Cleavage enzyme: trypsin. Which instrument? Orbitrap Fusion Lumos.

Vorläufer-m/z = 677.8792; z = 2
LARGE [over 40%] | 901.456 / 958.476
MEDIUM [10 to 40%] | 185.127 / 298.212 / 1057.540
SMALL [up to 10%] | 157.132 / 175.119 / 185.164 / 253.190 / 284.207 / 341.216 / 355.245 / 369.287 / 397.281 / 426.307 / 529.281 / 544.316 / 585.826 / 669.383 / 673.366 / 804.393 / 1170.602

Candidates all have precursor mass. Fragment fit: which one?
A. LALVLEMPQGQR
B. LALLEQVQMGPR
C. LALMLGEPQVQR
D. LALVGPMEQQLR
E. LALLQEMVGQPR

D.

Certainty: 99%
Peak labels: 958.476 is y8; 901.456 is y7; 1057.540 is y9; 298.212 is b3; 185.127 is b2; 369.287 is a4; 157.132 is a2; 673.366 is y5; 529.281 is y9++; 585.826 is y10++; 544.316 is y4; 804.393 is y6; 397.281 is b4; 341.216 is int(ALVG); 175.119 is y1